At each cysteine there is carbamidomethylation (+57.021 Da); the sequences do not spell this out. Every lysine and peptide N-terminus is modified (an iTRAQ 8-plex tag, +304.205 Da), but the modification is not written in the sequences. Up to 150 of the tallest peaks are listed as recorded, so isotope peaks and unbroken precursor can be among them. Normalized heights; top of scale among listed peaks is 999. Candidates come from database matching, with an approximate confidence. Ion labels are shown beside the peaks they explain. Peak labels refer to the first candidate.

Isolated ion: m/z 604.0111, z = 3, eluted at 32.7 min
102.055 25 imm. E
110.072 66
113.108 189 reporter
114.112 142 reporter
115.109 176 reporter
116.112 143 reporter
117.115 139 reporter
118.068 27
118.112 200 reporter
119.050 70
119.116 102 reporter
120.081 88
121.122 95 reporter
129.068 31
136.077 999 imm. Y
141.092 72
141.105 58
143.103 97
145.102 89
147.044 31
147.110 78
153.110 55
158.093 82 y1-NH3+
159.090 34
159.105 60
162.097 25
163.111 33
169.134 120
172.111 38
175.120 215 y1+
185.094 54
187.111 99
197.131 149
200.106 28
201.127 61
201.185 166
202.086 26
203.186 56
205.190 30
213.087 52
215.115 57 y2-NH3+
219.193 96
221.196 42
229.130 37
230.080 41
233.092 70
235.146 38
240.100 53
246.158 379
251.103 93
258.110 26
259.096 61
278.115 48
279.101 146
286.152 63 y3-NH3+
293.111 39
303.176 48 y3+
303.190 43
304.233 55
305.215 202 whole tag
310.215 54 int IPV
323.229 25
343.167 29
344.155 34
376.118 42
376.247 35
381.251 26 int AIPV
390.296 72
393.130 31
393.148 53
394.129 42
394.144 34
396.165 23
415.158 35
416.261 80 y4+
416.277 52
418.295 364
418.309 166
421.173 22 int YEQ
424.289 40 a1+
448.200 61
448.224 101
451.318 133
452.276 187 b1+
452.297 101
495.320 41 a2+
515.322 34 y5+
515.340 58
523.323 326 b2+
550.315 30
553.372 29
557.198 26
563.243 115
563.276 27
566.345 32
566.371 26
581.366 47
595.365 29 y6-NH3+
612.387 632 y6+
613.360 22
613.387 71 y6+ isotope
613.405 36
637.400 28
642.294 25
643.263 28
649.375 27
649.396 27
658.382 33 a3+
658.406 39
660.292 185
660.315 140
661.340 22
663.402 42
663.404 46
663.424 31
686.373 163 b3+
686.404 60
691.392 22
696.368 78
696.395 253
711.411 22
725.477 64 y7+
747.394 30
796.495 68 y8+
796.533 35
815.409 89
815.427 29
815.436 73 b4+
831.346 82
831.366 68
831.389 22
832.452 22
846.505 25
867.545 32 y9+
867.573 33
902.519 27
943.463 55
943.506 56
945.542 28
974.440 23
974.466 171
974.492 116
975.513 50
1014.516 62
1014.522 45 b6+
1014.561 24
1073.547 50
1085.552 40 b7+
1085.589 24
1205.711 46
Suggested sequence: FAYEQAAIPVIAGR, secure, 99%
Modified residues: only the fixed ones | Elemental formula: C77[13C]7H132N21[15N]O22 | Theoretical neutral mass: 1809.0092 Da | Precursor mass error: +1.3 ppm | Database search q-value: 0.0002 | Neutral mass: 1809.011 Da | Stretches of unproven order: A12-G13

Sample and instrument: Species: Arachis hypogaea. Sample details: run type: fraction series; material: shell; extract: high-pH reversed-phase peptide fraction; itraq channels: mixed treatment conditions. Peptides were generated by digestion with trypsin. The peptides were measured on TripleTOF 5600.